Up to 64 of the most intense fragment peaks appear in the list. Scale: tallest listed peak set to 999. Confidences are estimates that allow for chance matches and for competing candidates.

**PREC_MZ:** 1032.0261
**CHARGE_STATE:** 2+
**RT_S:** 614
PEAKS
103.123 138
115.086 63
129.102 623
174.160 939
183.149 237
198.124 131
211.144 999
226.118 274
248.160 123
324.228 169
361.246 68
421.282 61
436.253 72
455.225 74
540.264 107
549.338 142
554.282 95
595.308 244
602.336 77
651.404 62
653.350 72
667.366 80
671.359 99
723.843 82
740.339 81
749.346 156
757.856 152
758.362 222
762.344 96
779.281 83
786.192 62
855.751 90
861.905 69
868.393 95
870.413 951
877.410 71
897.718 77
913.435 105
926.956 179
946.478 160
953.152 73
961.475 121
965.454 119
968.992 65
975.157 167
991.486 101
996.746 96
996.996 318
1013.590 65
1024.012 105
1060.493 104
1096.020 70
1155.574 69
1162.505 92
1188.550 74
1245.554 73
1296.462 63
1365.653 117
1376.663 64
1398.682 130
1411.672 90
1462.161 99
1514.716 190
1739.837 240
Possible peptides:
  PLIPQPTQQTNSYPSYTK | 0.99
Chemical formula: C93H143N23O30
Mass error: +0.3 ppm
Bond coverage: 8 of 17
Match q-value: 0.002
Protein match: LP21121p (dmCG15098, Q4QQB9)
Location: 168-185
Protein's organism: Drosophila melanogaster
Neutral mass: 2062.038 Da
Residues the ladder does not order: P1-L2, P6-Q8, T10-Y13, P14-Y16, T17-K18
Identified fragments: y2 = 248.160 | y5 = 595.308 | y9 = 1060.493 | y10 = 1188.550 | y13 = 1514.716 | y13++ = 757.856 | y15++ = 870.413 | y16++ = 926.956 | b2 = 211.144 | b3 = 324.228 | b4 = 421.282 | b5 = 549.338 | y1-H2O = 129.102 | y13-NH3++ = 749.346 | y15-NH3++ = 861.905 | a2 = 183.149 | internal-PQ-CO = 198.124 | internal-PQ = 226.118 | internal-IPQP = 436.253 | internal-QPTQ = 455.225 | y13++ M+1 = 758.362

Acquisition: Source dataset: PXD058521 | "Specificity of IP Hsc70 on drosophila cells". Biological source: Drosophila melanogaster. The sample: material: cells. Protease used: trypsin. Setup: Q Exactive HF, HCD.